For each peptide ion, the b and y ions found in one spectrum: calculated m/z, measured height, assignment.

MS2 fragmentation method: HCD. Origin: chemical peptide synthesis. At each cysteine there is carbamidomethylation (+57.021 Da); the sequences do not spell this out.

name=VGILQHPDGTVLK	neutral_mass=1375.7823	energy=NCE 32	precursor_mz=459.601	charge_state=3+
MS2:
147.11 | 27% [y1]; 157.10 | 16% [b2]; 260.20 | 23% [y2]; 270.18 | 6% [b3]; 359.27 | 5% [y3]; 365.21 | 7% [y7++]; 433.74 | 28% [y8++]; 460.31 | 1% [y4]; 497.77 | 5% [y9++]; 509.77 | 1% [b10++]
517.33 | 18% [y5]; 554.31 | 28% [y10++]; 610.85 | 10% [y11++]; 632.36 | 11% [y6]; 639.36 | 42% [y12++]; 648.38 | 2% [b6]; 729.41 | 100% [y7]; 866.47 | 32% [y8]; 917.48 | 1% [b9]; 994.53 | 5% [y9]
1018.53 | 13% [b10]; 1107.62 | 5% [y10]; 1117.60 | 1% [b11]
END

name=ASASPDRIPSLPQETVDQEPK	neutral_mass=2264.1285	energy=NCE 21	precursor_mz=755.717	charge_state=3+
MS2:
147.11 | 1% [y1]; 159.08 | 4% [b2]; 230.11 | 2% [b3]; 244.17 | 6% [y2]; 317.15 | 9% [b4]; 343.17 | 1% [b7++]; 373.21 | 1% [y3]; 399.71 | 1% [b8++]; 408.71 | 1% [y7++]; 448.24 | 1% [b9++]
473.23 | 1% [y8++]; 491.75 | 2% [b10++]; 501.27 | 3% [y4]; 537.26 | 1% [y9++]; 548.29 | 11% [b11++]; 585.79 | 100% [y10++]; 596.82 | 3% [b12++]; 616.29 | 7% [y5]; 642.33 | 4% [y11++]; 660.85 | 4% [b13++]
685.33 | 1% [b7]; 715.36 | 5% [y6]; 725.37 | 6% [b14++]; 734.37 | 8% [y13++]; 775.89 | 3% [b15++]; 790.91 | 1% [y14++]; 798.41 | 7% [b8]; 816.41 | 11% [y7]; 825.43 | 1% [b16++]; 868.96 | 1% [y15++]
882.94 | 1% [b17++]; 926.48 | 1% [y16++]; 945.45 | 7% [y8]; 946.97 | 1% [b18++]; 975.00 | 21% [y17++]; 982.50 | 4% [b10]; 1011.49 | 3% [b19++]; 1018.52 | 5% [y18++]; 1054.04 | 4% [y19++]; 1060.02 | 1% [b20++]
1073.51 | 3% [y9]; 1095.58 | 37% [b11]; 1170.56 | 14% [y10]; 1320.69 | 1% [b13]; 1370.68 | 1% [y12]; 1467.73 | 1% [y13]
END

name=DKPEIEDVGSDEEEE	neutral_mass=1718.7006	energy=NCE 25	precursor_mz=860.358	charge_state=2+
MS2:
148.06 | 55% [y1]; 244.13 | 55% [b2]; 277.10 | 69% [y2]; 341.18 | 1% [b3]; 406.15 | 25% [y3]; 414.19 | 1% [b7++]; 463.73 | 1% [b8++]; 470.22 | 17% [b4]; 492.24 | 1% [b9++]; 535.19 | 10% [y4]
535.75 | 1% [b10++]; 583.31 | 47% [b5]; 593.27 | 10% [b11++]; 650.22 | 8% [y5]; 657.79 | 23% [b12++]; 712.35 | 42% [b6]; 722.31 | 41% [b13++]; 786.83 | 37% [b14++]; 794.27 | 54% [y7]; 802.84 | 1% [y14++]
827.38 | 42% [b7]; 893.34 | 19% [y8]; 926.45 | 100% [b8]; 983.47 | 20% [b9]; 1008.36 | 11% [y9]; 1070.50 | 23% [b10]; 1137.41 | 14% [y10]; 1185.53 | 30% [b11]; 1250.49 | 4% [y11]; 1314.57 | 43% [b12]
1443.61 | 63% [b13]; 1476.59 | 30% [y13]; 1572.65 | 11% [b14]
END